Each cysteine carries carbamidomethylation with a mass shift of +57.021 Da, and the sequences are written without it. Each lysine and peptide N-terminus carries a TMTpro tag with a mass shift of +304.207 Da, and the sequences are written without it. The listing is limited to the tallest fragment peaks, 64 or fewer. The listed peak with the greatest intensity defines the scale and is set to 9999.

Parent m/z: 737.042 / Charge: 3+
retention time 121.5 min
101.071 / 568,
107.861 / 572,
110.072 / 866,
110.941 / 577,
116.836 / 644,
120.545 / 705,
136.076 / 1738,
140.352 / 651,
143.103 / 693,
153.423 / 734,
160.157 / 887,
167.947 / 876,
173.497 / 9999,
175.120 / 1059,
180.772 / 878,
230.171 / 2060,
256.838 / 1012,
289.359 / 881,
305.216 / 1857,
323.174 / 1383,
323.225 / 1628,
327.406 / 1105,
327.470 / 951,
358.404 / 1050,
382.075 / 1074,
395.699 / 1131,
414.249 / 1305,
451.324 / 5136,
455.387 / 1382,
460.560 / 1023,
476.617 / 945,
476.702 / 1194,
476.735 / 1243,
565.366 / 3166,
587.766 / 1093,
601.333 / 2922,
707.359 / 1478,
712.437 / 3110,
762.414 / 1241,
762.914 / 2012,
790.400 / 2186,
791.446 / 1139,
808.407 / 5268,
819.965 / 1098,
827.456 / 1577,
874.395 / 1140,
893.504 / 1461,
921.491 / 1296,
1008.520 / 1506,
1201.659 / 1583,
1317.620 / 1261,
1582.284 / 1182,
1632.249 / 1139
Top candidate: EESGTLSSEASDFNK
How sure: 0.99
Mods: only the fixed ones | Elemental formula: C81[13C]14H151N19[15N]4O36 | Matched intensity: 31% | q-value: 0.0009 | Protein's organism: Mus musculus | Measured neutral mass: 2208.104 Da | Residues whose order the peaks leave open: E1-G4, S8-S11
What each peak is:
cleaved tag	305.216
y1	451.324
y2	565.366
b4	707.359
y3	712.437
b5-H2O	790.400
b5	808.407
y4	827.456
b6	921.491
b7	1008.520

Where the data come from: Origin (species): Mus musculus. Digestion protease: trypsin. The instrument in this experiment was Orbitrap Fusion; ions were fragmented by HCD.